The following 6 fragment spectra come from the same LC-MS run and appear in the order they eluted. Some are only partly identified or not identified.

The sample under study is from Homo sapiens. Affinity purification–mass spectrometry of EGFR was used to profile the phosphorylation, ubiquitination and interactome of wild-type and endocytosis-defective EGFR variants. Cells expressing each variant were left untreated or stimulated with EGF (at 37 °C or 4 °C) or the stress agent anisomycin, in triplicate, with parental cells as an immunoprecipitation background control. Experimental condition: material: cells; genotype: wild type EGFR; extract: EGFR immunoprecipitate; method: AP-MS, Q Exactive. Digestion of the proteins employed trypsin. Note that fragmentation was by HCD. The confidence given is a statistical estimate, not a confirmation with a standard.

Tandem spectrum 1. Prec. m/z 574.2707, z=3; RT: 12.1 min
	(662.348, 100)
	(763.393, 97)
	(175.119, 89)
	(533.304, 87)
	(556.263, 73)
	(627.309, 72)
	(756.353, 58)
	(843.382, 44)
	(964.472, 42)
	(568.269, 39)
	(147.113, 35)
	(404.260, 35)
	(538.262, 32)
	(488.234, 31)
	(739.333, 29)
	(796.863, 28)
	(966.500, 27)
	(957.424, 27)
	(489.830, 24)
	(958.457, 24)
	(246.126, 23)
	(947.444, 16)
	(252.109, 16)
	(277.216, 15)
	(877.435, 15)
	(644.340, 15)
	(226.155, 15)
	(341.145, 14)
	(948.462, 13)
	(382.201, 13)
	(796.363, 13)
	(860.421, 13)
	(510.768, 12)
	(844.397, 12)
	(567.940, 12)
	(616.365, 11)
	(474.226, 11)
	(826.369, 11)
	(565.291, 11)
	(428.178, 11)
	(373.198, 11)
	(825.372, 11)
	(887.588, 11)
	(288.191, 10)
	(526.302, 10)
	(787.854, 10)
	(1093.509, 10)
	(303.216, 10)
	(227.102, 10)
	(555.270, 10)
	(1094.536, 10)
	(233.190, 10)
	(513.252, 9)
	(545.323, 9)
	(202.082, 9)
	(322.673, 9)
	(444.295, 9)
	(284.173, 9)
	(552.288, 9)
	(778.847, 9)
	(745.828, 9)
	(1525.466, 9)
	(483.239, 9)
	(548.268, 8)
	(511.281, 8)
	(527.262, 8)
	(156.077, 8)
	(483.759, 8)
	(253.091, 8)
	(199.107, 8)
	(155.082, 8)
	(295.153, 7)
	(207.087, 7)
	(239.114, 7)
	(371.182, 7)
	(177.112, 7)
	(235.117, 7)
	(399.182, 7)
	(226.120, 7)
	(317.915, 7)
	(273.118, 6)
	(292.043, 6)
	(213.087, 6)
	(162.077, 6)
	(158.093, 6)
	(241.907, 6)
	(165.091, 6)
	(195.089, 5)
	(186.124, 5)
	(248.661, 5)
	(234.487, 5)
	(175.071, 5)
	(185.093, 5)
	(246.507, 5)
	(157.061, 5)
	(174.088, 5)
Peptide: KPENSAESNTEETKR via the M+1 peak (0.90)
Calculated mass: 1718.8071 Da
Bond coverage: 12 of 14
Neutral mass: 1719.790 Da (M+1 peak)
Order taken from the database: E3-S5
Labelled peaks:
175.12: y1
303.22: y2
404.26: y3
533.30: y4
662.35: y5
763.39: y6
382.20: y6++
877.44: y7
964.47: y8
1093.51: y9
796.36: y14++
226.16: b2
556.26: b5
627.31: b6
756.35: b7
843.38: b8
957.42: b9
158.09: y1-NH3
644.34: y5-H2O
322.67: y5-H2O++
373.20: y6-H2O++
860.42: y7-NH3
947.44: y8-NH3
474.23: y8-NH3++
787.85: y14-NH3++
226.12: b4-H2O++
538.26: b5-H2O
739.33: b7-NH3
825.37: b8-H2O
826.37: b8-NH3
567.94: precursor-H2O+++
568.27: precursor-NH3+++
174.09: int(NS-CO)
199.11: int(PE-CO)
202.08: int(NS)
227.10: int(PE)
273.12: int(NSA)
341.15: int(PEN)
428.18: int(PENS)
488.23: int(EETK)
796.86: y14++ isotope

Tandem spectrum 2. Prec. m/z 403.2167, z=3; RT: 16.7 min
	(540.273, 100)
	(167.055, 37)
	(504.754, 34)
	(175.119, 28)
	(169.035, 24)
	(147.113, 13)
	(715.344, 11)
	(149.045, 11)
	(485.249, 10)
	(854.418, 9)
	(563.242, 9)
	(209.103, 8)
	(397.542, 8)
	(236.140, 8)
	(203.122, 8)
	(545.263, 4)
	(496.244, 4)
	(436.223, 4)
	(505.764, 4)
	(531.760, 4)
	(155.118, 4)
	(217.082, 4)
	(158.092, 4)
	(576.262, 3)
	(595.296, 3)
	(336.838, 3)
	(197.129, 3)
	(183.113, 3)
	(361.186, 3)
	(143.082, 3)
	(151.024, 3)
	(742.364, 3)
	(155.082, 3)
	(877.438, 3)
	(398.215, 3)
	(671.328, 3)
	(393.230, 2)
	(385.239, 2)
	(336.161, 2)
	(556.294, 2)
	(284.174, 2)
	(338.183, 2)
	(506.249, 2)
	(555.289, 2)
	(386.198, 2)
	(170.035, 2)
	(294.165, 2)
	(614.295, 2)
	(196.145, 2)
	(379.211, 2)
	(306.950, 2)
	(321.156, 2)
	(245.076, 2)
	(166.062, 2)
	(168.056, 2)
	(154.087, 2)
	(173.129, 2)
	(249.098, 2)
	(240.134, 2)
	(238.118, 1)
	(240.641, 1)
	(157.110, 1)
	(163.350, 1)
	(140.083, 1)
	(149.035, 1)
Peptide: KAHRTEFYR (0.99)
Calculated mass: 1206.6258 Da
Bond coverage: 8 of 8
Neutral mass: 1206.628 Da
Order taken from the database: none
Labelled peaks:
175.12: y1
338.18: y2
485.25: y3
614.30: y4
715.34: y5
436.22: y6++
504.75: y7++
336.84: y7+++
540.27: y8++
157.11: y1-H2O
158.09: y1-NH3
321.16: y2-NH3
854.42: y6-NH3
496.24: y7-NH3++
531.76: y8-NH3++
183.11: b2-NH3
397.54: precursor-NH3+++
209.10: int(AH)
294.17: int(HR)

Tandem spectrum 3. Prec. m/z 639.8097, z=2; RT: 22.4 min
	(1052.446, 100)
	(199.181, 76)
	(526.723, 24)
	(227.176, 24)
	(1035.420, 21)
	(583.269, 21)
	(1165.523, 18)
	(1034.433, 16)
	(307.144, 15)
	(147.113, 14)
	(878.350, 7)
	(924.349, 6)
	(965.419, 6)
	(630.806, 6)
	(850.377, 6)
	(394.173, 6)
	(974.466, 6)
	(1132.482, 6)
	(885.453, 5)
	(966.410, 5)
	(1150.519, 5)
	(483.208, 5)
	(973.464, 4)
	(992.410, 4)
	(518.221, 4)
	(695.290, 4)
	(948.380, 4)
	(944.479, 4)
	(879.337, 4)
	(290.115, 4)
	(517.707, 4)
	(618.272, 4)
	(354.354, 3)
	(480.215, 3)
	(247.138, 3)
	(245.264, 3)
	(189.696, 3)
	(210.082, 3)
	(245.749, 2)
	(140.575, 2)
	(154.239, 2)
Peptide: IISN(+0.98)RGENSC(+57.02)K (0.70) / IISNRGEN(+0.98)SC(+57.02)K (0.25)
These differ only in where the modification sits.
Neutral mass: 1277.605 Da
Labelled peaks, assuming the first:
147.11: y1
307.14: y2
394.17: y3
850.38: y7
965.42: y8
483.21: y8++
1052.45: y9
526.72: y9++
1165.52: y10
583.27: y10++
227.18: b2
885.45: b8
290.12: y2-NH3
948.38: y8-NH3
1034.43: y9-H2O
1035.42: y9-NH3
518.22: y9-NH3++
199.18: a2
630.81: precursor-H2O++

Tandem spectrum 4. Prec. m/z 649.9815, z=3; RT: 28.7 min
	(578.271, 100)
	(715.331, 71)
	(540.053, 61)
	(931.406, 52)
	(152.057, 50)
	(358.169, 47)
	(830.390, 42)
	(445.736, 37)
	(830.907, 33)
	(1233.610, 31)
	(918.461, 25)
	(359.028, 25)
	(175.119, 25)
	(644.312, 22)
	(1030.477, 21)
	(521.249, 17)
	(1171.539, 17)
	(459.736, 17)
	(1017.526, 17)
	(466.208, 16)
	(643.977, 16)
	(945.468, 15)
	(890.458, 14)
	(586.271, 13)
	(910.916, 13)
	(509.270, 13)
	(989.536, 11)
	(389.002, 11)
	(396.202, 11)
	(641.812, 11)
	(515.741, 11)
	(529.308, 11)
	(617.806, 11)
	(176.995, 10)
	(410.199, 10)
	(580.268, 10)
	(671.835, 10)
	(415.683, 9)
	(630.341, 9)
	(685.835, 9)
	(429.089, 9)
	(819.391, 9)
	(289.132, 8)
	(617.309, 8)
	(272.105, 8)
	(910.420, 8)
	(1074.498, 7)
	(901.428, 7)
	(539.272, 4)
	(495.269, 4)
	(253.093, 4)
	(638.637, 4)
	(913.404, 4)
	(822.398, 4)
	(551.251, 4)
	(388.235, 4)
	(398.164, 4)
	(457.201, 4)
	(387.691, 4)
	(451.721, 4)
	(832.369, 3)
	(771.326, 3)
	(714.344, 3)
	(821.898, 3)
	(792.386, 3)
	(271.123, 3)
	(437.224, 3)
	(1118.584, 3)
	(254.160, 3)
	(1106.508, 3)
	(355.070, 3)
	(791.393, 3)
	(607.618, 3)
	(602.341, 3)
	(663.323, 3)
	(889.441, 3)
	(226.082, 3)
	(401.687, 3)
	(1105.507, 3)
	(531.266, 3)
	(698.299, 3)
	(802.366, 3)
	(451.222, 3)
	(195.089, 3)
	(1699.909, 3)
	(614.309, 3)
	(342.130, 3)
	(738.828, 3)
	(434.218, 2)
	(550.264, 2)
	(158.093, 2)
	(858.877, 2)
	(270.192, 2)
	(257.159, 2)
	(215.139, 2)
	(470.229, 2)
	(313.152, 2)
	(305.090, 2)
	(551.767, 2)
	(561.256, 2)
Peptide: KC(+57.02)PRNYVVTDHGSC(+57.02)VR (0.99)
Calculated mass: 1946.9203 Da
Bond coverage: 11 of 15
Neutral mass: 1946.923 Da
Order taken from the database: P3-Y6, C14-V15
Labelled peaks:
175.12: y1
434.22: y3
521.25: y4
578.27: y5
715.33: y6
358.17: y6++
415.68: y7++
931.41: y8
466.21: y8++
1030.48: y9
515.74: y9++
830.39: y14++
910.42: y15++
289.13: b2
819.39: b6
410.20: b6++
918.46: b7
459.74: b7++
1017.53: b8
509.27: b8++
1118.58: b9
1233.61: b10
617.31: b10++
685.84: b11++
714.34: b12++
158.09: y1-NH3
257.16: y2-NH3
698.30: y6-NH3
913.40: y8-H2O
457.20: y8-H2O++
821.90: y14-NH3++
271.12: b2-H2O
272.11: b2-NH3
802.37: b6-NH3
401.69: b6-NH3++
901.43: b7-NH3
451.22: b7-NH3++
791.39: a6
989.54: a8
643.98: precursor-H2O+++
644.31: precursor-NH3+++
195.09: int(HG)
253.09: int(DH)
254.16: int(PR)
305.09: int(GSC(+57.02))
531.27: int(PRNY)
617.81: b10++ isotope
822.40: y14-NH3++ isotope
910.92: y15++ isotope

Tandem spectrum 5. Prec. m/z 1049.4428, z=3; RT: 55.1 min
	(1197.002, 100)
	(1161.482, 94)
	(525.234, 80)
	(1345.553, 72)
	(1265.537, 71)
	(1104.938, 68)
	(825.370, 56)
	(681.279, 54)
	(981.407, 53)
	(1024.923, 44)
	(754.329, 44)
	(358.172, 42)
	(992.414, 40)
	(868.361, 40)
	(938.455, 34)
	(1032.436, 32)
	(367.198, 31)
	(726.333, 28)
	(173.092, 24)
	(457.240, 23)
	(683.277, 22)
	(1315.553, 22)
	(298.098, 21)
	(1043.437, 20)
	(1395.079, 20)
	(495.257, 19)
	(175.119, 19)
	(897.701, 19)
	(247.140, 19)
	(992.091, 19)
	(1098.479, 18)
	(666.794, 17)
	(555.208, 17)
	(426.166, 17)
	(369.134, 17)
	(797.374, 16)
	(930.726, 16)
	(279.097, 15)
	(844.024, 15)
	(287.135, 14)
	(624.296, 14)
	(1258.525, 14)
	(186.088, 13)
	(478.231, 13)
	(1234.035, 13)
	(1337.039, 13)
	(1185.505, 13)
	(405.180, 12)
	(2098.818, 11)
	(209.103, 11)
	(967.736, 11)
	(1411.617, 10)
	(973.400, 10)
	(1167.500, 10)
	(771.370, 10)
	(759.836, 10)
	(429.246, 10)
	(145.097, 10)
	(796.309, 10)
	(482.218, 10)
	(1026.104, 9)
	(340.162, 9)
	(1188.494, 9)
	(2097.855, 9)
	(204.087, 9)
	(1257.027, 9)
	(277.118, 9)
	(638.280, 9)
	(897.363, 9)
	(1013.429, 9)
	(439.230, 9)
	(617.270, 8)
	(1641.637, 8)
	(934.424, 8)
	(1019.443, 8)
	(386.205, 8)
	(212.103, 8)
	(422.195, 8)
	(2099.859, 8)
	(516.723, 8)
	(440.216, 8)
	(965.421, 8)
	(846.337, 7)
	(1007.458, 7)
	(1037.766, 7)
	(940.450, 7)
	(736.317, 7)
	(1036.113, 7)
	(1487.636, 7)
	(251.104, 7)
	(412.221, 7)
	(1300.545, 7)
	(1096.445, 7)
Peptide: ATGQVC(+57.02)HALC(+57.02)SPEGC(+57.02)WGPEPRDC(+57.02)VSC(+57.02)R (0.99)
Calculated mass: 3145.3045 Da
Bond coverage: 17 of 26
Neutral mass: 3145.307 Da
Order taken from the database: A1-T2, G3-Q4, P12-E13, G14-C15, P18-E19, P20-R21, C23-C26
Labelled peaks:
175.12: y1
681.28: y5
796.31: y6
525.23: y8++
638.28: y10++
666.79: y11++
759.84: y12++
868.36: y14++
981.41: y16++
1024.92: y17++
1104.94: y18++
1161.48: y19++
1197.00: y20++
1265.54: y21++
1345.55: y22++
1395.08: y23++
1487.64: y25++
173.09: b2
358.17: b4
457.24: b5
617.27: b6
754.33: b7
825.37: b8
938.46: b9
1098.48: b10
1185.51: b11
1411.62: b13
2097.86: b19
1032.44: y8-NH3
516.72: y8-NH3++
1258.53: y10-NH3
1315.55: y11-NH3
1188.49: y20-NH3++
1257.03: y21-NH3++
1337.04: y22-NH3++
212.10: b3-H2O
340.16: b4-H2O
439.23: b5-H2O
440.22: b5-NH3
736.32: b7-H2O
1167.50: b11-H2O
145.10: a2
429.25: a5
726.33: a7
797.37: a8
1043.44: precursor-H2O+++
186.09: int(GQ)
209.10: int(HA)
287.14: int(TGQ)
298.10: int(C(+57.02)H)
369.13: int(C(+57.02)HA)
386.21: int(TGQV)
482.22: int(C(+57.02)HAL)

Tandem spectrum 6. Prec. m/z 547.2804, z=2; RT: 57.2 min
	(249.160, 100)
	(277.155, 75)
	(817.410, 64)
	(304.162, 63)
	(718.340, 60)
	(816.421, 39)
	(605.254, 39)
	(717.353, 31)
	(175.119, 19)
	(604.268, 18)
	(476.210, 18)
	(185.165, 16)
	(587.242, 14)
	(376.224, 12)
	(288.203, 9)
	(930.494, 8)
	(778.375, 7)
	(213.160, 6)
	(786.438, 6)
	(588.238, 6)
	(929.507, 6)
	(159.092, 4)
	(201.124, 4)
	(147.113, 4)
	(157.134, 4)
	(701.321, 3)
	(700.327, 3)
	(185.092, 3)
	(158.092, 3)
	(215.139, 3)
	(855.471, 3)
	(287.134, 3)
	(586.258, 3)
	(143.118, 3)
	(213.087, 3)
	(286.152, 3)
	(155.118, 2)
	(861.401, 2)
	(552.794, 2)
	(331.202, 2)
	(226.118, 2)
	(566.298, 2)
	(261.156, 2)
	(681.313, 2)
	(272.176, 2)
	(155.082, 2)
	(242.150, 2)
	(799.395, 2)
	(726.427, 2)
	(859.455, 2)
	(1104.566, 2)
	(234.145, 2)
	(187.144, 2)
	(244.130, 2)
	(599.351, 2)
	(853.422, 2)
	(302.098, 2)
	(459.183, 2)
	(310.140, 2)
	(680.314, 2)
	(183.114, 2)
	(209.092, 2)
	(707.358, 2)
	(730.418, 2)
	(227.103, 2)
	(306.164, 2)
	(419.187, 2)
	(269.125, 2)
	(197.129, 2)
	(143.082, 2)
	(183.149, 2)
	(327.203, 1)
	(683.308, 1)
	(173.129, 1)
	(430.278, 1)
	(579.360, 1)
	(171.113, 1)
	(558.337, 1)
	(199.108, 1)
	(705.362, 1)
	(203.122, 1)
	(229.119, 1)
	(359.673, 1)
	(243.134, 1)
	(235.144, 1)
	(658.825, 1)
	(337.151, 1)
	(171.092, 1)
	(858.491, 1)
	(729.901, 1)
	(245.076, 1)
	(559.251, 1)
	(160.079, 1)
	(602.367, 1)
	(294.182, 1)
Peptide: YLVIQ(+0.98)GDER (0.99)
Calculated mass: 1092.5451 Da
Bond coverage: 8 of 8
Neutral mass: 1092.546 Da
Order taken from the database: none
Labelled peaks:
175.12: y1
304.16: y2
419.19: y3
476.21: y4
605.25: y5
718.34: y6
359.67: y6++
817.41: y7
930.49: y8
277.16: b2
376.22: b3
158.09: y1-NH3
286.15: y2-H2O
287.13: y2-NH3
459.18: y4-NH3
587.24: y5-H2O
700.33: y6-H2O
701.32: y6-NH3
799.40: y7-H2O
249.16: a2
185.17: int(LV-CO)
213.16: int(LV)
215.14: int(IQ(+0.98)-CO)
243.13: int(IQ(+0.98))
245.08: int(DE)
302.10: int(Q(+0.98)GD)